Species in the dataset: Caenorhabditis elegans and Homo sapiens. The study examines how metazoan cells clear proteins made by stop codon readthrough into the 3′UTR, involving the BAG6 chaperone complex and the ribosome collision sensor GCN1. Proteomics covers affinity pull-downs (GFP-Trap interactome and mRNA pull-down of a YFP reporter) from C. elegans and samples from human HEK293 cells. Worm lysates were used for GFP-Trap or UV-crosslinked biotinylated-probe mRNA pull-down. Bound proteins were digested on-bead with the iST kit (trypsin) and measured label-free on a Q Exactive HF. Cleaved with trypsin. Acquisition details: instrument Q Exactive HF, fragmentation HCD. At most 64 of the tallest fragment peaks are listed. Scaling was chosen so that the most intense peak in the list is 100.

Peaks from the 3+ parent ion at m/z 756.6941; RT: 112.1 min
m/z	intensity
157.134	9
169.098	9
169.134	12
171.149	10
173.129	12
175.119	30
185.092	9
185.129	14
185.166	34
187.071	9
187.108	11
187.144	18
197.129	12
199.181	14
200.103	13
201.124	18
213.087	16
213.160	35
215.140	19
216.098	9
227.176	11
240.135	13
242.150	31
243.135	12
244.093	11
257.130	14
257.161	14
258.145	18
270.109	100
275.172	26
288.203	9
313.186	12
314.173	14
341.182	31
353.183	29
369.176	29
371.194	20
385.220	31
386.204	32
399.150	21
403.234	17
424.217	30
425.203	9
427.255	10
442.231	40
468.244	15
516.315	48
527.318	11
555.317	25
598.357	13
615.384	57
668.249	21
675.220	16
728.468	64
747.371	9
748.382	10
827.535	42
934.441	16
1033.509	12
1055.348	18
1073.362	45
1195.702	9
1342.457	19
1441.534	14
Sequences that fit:
1. GDGDQSDPDGEPGDVVIVIQQK (0.90)
Molecular formula: C94H150N26O39 | Theoretical neutral mass: 2267.0553 Da | Precursor mass error: +2.3 ppm | Cleavages seen: 9 of 21 | Protein: DNaJ domain (Prokaryotic heat shock protein) (dnj-19, O16303)
Assignments:
157.134	9	n/a
169.098	9	n/a
169.134	12	n/a
171.149	10	n/a
173.129	12	n/a
175.119	30	n/a
185.092	9	n/a
185.129	14	n/a
185.166	34	n/a
187.071	9	n/a
187.108	11	n/a
187.144	18	n/a
197.129	12	n/a
199.181	14	n/a
200.103	13	n/a
201.124	18	n/a
213.087	16	n/a
213.160	35	n/a
215.140	19	n/a
216.098	9	n/a
227.176	11	n/a
240.135	13	n/a
242.150	31	n/a
243.135	12	n/a
244.093	11	n/a
257.130	14	n/a
257.161	14	y2-H2O
258.145	18	y2-NH3
270.109	100	PDG internal
275.172	26	y2
288.203	9	n/a
313.186	12	n/a
314.173	14	DVV internal
341.182	31	n/a
353.183	29	n/a
369.176	29	PGDV internal
371.194	20	GDVV internal
385.220	31	y3-H2O
386.204	32	y3-NH3
399.150	21	PDGE internal
403.234	17	y3
424.217	30	n/a
425.203	9	n/a
427.255	10	DVVI internal
442.231	40	n/a
468.244	15	PGDVV internal
516.315	48	y4
527.318	11	n/a
555.317	25	n/a
598.357	13	y11(2+)
615.384	57	y5
668.249	21	n/a
675.220	16	b7
728.468	64	y6
747.371	9	n/a
748.382	10	n/a
827.535	42	y7
934.441	16	n/a
1033.509	12	n/a
1055.348	18	b11-H2O
1073.362	45	b11
1195.702	9	y11
1342.457	19	b14
1441.534	14	b15